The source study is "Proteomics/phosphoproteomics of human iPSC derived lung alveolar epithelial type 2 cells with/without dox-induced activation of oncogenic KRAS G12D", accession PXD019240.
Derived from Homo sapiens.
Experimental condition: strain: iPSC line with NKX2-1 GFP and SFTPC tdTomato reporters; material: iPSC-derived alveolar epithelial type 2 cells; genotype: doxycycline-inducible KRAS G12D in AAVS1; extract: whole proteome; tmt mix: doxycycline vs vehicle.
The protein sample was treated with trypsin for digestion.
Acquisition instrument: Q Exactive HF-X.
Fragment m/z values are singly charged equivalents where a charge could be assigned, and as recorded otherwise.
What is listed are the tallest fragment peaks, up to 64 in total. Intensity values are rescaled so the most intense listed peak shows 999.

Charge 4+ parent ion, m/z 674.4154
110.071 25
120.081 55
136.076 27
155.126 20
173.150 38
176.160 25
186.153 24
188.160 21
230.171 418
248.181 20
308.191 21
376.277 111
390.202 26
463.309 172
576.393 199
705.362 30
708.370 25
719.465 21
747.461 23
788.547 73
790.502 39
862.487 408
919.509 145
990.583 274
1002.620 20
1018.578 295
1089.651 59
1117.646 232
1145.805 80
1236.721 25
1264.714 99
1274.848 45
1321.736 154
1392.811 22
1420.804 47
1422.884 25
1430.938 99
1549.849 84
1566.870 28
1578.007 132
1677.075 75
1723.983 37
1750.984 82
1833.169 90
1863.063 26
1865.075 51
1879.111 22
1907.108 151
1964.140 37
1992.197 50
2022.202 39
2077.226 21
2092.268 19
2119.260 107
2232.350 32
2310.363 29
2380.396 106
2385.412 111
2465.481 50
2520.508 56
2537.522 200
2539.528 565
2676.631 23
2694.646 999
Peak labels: 376.277 = y1 | 463.309 = y2 | 576.393 = y3 | 788.547 = y5 | 1145.805 = y6 | 1274.848 = y7 | 1430.938 = y9 | 1578.007 = y10 | 1677.075 = y11 | 1833.169 = y13 | 390.202 = b1 | 747.461 = b2 | 862.487 = b3 | 919.509 = b4 | 1018.578 = b5 | 1117.646 = b6 | 1264.714 = b7 | 1321.736 = b8 | 1420.804 = b9 | 1549.849 = b10 | 1907.108 = b11 | 2119.260 = b13 | 2232.350 = b14 | 719.465 = a2 | 990.583 = a5 | 1089.651 = a6 | 1236.721 = a7 | 1392.811 = a9 | 1879.111 = a11 | 2694.646 = precursor | 120.081 = imm. F | 230.171 = tag ion
Leading candidate: [TMT6plex]-C[Carbamidomethyl]K[TMT6plex]DGVVFGVEK[TMT6plex]LVLSK[TMT6plex] (confidence 0.99)
PTMs: a TMT 6/10/11-plex tag on the N-terminus, carbamidomethylation on C1, a TMT 6/10/11-plex tag on K2, a TMT 6/10/11-plex tag on K11 and a TMT 6/10/11-plex tag on K16
Precursor error: -0.0 ppm
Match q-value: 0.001
Protein's organism: Homo sapiens
Residues the ladder does not order: L12-V13